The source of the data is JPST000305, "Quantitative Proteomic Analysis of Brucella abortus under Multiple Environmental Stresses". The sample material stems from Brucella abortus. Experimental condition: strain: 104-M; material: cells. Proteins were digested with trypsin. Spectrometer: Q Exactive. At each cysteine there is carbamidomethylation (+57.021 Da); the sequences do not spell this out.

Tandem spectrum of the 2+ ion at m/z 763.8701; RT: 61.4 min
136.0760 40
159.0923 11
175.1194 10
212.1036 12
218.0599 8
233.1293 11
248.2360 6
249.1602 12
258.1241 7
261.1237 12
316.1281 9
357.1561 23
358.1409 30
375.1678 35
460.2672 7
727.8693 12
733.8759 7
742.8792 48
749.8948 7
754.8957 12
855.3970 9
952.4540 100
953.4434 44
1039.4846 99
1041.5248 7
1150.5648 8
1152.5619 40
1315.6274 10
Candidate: NPYLSPFEEFQR
Reliability: 0.99
Molecular formula: C71H99N17O21 | Calculated monoisotopic mass: 1525.7201 Da | Precursor error: +3.6 ppm | Matched intensity: 68% | Neutral mass: 1525.726 Da
Interpreted peaks:
136.0760 → imm Y
175.1194 → y1
212.1036 → b2
233.1293 → internal-PY-28
261.1237 → internal-PY
357.1561 → b3-18
358.1409 → b3-17
375.1678 → b3
855.3970 → y6
952.4540 → y7
1039.4846 → y8
1152.5619 → y9
1315.6274 → y10